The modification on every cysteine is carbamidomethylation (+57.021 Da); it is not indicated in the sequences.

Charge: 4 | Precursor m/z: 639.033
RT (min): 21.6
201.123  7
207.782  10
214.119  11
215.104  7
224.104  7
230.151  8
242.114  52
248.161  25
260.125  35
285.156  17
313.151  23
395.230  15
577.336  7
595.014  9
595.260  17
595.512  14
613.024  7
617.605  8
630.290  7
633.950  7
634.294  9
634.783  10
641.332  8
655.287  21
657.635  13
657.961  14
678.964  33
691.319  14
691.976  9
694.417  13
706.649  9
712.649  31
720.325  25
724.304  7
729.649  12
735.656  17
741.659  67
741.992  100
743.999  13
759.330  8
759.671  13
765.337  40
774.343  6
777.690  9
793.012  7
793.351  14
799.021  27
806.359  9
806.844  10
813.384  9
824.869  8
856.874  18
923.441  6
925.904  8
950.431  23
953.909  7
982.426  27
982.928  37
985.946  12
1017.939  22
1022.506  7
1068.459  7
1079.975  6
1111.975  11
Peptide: SATASTAGGHTSERCEHGDM(ox)VFTK 0.99
Modified residues: oxidation on M20 | Molecular formula: C102H161N33O40S2 | Backbone bonds with an ion: 14 of 23 | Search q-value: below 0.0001 | Stretches of unproven order: S1-A2, G9-H10, S12-E16, G18-D19, M20-V21, T23-K24
Interpreted peaks:
201.123  7 none
207.782  10 none
214.119  11 none
215.104  7 none
224.104  7 none
230.151  8 y2-H2O
242.114  52 b3-H2O
248.161  25 y2
260.125  35 b3
285.156  17 none
313.151  23 b4-H2O
395.230  15 y3
577.336  7 y5-CH4SO
595.014  9 none
595.260  17 none
595.512  14 none
613.024  7 none
617.605  8 none
630.290  7 none
633.950  7 none
634.294  9 none
634.783  10 precursor-NH3++++
641.332  8 y5
655.287  21 y17+++
657.635  13 none
657.961  14 none
678.964  33 y18+++
691.319  14 none
691.976  9 none
694.417  13 none
706.649  9 none
712.649  31 y19+++
720.325  25 none
724.304  7 none
729.649  12 none
735.656  17 none
741.659  67 y20+++
741.992  100 y20+++ M+1
743.999  13 none
759.330  8 none
759.671  13 none
765.337  40 y21+++
774.343  6 none
777.690  9 none
793.012  7 none
793.351  14 none
799.021  27 y22+++
806.359  9 y13++
806.844  10 none
813.384  9 y7
824.869  8 y14-CH4SO++
856.874  18 y14++
923.441  6 none
925.904  8 none
950.431  23 y8
953.909  7 y16++
982.426  27 y17++
982.928  37 y17++ M+1
985.946  12 y18-CH4SO++
1017.939  22 y18++
1022.506  7 none
1068.459  7 y19++
1079.975  6 none
1111.975  11 y20++

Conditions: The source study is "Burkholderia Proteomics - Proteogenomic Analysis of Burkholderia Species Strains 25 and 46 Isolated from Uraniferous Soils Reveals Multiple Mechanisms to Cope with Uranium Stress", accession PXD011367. Species of origin: Burkholderia sp. H5.7(2011). Sample conditions: strain: SRS-46; genome: SAMN08567954; material: cells; treatment: untreated (no uranium); dose: 0 µM uranium; time: 1 day; medium: 4 M medium with 0.04% yeast extract. Proteolysis: trypsin. Instrument: Q Exactive.